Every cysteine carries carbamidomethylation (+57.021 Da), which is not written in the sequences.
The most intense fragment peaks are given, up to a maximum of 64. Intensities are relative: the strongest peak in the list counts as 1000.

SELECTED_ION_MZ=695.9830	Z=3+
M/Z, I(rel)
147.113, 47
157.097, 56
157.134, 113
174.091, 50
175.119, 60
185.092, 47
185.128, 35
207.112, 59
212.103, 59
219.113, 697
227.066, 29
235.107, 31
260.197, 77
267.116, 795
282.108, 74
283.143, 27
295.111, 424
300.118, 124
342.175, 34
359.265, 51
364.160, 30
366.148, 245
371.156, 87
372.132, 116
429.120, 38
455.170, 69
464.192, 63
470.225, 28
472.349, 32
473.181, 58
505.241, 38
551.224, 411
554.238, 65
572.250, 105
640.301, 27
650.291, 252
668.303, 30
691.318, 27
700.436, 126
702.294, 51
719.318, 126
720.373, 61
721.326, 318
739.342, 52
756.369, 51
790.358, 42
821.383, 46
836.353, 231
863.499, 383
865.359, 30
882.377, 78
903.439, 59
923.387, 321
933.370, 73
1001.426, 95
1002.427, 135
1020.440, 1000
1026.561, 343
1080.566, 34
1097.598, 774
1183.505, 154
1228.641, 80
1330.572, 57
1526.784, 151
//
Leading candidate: ALPNCTVFYPSDAVSCER (confidence 0.99)
Chemical formula: C89H136N24O30S2 | Error: -1.1 ppm | Share of listed intensity explained: 43% | Source protein: transketolase (NEMVEDRAFT_v1g162417, A7RT86) | Location: 443-460 | Taxon: Nematostella vectensis | Neutral mass: 2084.927 Da
Assignments: y1 at 175.119, y3 at 464.192, y4 at 551.224, y5 at 650.291, y6 at 721.326, y7 at 836.353, y8 at 923.387, y9 at 1020.440, y10 at 1183.505, y11 at 1330.572, b2 at 185.128, b7 at 756.369, b8 at 903.439, y9-H2O at 1002.427, b7-NH3 at 739.342, a2 at 157.134, int PSD-H2O at 282.108, int PSD at 300.118, int PSDA at 371.156, int PNC at 372.132, int PSDAV at 470.225, int PNCT at 473.181, int PNCTV at 572.250, int PNCTVF at 719.318

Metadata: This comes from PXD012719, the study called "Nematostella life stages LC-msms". organism=Nematostella vectensis. Enzyme: trypsin. The mass spectrometer used for acquisition was Q Exactive. Fragment peaks have been charge-reduced to 1+ wherever their charge could be determined.